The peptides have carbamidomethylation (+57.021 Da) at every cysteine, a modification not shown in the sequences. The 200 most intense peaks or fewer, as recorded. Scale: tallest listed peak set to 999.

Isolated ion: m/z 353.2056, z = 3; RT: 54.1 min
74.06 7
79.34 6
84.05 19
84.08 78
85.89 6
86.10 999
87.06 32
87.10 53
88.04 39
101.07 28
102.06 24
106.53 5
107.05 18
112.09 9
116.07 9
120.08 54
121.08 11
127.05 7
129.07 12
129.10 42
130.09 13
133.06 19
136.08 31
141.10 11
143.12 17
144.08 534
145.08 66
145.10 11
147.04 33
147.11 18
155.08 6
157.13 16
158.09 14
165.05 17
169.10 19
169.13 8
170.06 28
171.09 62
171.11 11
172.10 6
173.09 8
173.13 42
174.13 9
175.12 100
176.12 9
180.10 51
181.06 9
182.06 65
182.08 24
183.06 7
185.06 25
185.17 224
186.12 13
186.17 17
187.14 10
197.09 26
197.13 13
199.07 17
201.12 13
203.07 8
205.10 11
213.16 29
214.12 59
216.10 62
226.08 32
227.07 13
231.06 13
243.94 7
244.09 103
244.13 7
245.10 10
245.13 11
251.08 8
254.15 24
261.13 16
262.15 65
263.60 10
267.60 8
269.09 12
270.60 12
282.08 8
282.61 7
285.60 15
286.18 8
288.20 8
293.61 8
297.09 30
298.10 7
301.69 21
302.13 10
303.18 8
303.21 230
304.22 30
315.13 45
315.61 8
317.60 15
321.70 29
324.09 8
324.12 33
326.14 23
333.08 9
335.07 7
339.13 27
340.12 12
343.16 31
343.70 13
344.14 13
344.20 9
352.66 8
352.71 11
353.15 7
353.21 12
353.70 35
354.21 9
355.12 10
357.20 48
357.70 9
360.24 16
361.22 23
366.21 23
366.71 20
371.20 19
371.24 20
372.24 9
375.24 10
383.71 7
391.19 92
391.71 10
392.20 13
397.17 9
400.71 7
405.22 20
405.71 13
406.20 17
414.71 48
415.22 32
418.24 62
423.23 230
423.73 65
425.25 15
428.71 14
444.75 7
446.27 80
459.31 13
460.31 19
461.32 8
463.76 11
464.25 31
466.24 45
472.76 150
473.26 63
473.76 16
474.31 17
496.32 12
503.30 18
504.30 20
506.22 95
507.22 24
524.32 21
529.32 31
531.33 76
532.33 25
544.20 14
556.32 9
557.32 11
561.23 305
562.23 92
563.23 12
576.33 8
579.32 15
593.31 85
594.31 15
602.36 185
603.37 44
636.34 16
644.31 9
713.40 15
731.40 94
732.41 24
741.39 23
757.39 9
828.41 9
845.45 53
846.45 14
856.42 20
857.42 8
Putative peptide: IVNEALDKR (prob. 99%)
Modified residues: none
Chemical formula: C45H80N14O15
Backbone bonds with an ion: 8 of 8
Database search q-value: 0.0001
Organism: Saccharomyces cerevisiae
Order not fixed by the main ion series: none
Ions assigned: y1 (175.12) | y2 (303.21) | y3 (418.24) | y4 (531.33) | y5 (602.36) | y5^2 (301.69) | y6 (731.40) | y6^2 (366.21) | y7 (845.45) | y7^2 (423.23) | y8^2 (472.76) | b2 (213.16) | y1-17 (158.09) | y2-17 (286.18) | y6-18 (713.40) | y6-18^2 (357.20) | y7-17^2 (414.71) | y8-18^2 (463.76) | y8-17^2 (464.25) | a2 (185.17) | int. VN-28 (186.12) | int. VN (214.12) | int. NE-28 (216.10) | int. NE-18 (226.08) | int. NE (244.09) | int. DK (244.13) | int. NEA (315.13) | int. VNE (343.16) | imm(E-18) (84.05) | imm(K-17) (84.08) | imm(L/I) (86.10) | imm(N) (87.06) | imm(D) (88.04) | imm(E) (102.06) | imm(R-17) (112.09) | imm(L/I) 13C (87.10) | y1 13C (176.12) | a2 13C (186.17) | int. NE 13C (245.10) | y2 13C (304.22) | y6-18^2 13C (357.70) | y6^2 13C (366.71) | y7-17^2 13C (415.22) | y7^2 13C (423.73) | y8^2 13C (473.26) | y8^2 13C2 (473.76) | y4 13C (532.33) | y5 13C (603.37) | y6 13C (732.41) | y7 13C (846.45)

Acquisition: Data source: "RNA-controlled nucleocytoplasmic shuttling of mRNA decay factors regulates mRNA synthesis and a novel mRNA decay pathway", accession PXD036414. Sample: Saccharomyces cerevisiae. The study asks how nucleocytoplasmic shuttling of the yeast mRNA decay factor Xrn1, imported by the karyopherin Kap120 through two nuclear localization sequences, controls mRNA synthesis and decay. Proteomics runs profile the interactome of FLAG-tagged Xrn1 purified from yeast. Conditions of this sample: treatment: anti-FLAG pull-down (bait Xrn1-FLAG); extract: SDS-PAGE in-gel tryptic digest. Protease for the digest: trypsin. Peptides were fragmented with HCD and the spectra were recorded on Q Exactive.